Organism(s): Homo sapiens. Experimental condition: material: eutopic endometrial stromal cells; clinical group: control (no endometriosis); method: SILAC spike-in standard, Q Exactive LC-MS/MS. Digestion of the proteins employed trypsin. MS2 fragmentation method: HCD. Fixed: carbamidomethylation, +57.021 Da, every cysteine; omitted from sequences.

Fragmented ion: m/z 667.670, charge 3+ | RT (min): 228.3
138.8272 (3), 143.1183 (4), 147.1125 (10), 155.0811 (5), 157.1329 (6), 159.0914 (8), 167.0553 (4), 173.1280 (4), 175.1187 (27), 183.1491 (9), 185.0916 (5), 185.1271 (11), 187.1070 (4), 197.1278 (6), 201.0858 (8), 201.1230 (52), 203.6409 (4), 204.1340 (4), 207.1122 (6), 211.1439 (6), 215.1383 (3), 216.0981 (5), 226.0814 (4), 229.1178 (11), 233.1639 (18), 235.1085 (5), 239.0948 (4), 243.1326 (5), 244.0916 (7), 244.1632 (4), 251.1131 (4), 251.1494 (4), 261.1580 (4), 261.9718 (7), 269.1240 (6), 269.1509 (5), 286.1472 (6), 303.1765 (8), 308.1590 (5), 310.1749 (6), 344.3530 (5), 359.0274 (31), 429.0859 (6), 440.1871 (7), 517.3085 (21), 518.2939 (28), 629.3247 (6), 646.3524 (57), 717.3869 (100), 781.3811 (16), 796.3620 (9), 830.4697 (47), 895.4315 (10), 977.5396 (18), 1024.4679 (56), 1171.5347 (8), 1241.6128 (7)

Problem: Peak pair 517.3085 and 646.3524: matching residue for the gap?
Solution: Subtraction gives 129.0439, which matches the residue mass of glutamine (Q) with deamidation (129.0426).

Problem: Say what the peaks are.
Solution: 157.13 internal LA-CO, 175.12 y1, 185.13 internal LA, 197.13 internal TL-H2O, 201.09 internal AQ(deam), 201.12 a2, 215.14 internal TL, 216.10 internal NE-CO, 226.08 internal NE-H2O, 229.12 b2, 233.16 internal FL-CO, 244.09 internal NE, 261.16 internal FL, 286.15 y2-NH3, 303.18 y2, 440.19 internal SSHQ, 517.31 y4, 629.32 y5-NH3, 646.35 y5, 717.39 y6, 781.38 b7, 830.47 y7, 895.43 b8, 977.54 y8, 1024.47 b9, 1171.53 b10

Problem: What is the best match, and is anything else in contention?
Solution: DLSSHQLNEFLAQ(deam)TLQR [95%] / DLSSHQLNEFLAQTLQ(deam)R [5%]

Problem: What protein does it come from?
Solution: Leukotriene A-4 hydrolase (LTA4H, P09960), residues 494 to 510.

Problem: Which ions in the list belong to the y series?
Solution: y1, y2, y4, y5, y6, y7 and y8.